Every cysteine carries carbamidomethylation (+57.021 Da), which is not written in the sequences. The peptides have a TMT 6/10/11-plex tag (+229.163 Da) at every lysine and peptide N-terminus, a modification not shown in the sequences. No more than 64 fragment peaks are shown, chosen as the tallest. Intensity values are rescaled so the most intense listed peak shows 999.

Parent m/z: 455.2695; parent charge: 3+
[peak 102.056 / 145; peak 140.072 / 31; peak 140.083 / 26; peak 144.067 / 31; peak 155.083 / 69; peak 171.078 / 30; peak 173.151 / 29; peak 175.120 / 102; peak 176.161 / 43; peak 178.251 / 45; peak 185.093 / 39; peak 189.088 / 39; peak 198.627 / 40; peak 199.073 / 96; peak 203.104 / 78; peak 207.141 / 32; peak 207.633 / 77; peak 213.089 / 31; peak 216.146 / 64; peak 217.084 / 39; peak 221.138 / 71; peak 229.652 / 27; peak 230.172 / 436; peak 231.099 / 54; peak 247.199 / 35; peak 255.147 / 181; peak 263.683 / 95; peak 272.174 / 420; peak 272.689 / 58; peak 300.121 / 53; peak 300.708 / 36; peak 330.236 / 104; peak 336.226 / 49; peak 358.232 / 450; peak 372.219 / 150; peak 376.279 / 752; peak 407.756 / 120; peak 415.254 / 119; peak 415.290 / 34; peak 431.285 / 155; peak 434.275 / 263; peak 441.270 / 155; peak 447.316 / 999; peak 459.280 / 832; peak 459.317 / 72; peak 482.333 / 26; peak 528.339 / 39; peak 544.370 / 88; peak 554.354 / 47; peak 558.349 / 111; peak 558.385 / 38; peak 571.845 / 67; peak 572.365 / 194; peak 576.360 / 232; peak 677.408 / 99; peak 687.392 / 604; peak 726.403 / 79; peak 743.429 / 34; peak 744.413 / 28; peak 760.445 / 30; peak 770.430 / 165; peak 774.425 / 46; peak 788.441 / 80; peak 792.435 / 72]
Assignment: QTIDTEAK 0.99
Mods: only the fixed ones | Theoretical neutral mass: 1362.7760 Da | Precursor mass error: +7.8 ppm | Share of listed intensity explained: 69% | Backbone bonds with an ion: 7 of 7 | Order not shown by the fragments: none
Fragment assignments: y1 (376.279), y2 (447.316), y3 (576.360), y4 (677.408), y5 (792.435), b1 (358.232), b2 (459.280), b3 (572.365), b4 (687.392), b5 (788.441), y3-H2O (558.349), y5-H2O (774.425), b2-H2O (441.270), b3-H2O (554.354), b5-H2O (770.430), a1 (330.236), a2 (431.285), a3 (544.370), a5 (760.445), internal-DT-CO (189.088), internal-DT-H2O (199.073), internal-TE-CO (203.104), internal-TE-H2O (213.089), internal-DT (217.084), internal-TE (231.099), immonium E (102.056), whole tag (230.172)

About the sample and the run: The sample derives from Desulfitobacterium hafniense DCB-2. Conditions of this sample: strain: DCB-2; material: cells; extract: OFF-Gel peptide fraction; fraction: 02. Digested with trypsin. Spectra were recorded on Orbitrap Fusion Lumos using HCD fragmentation.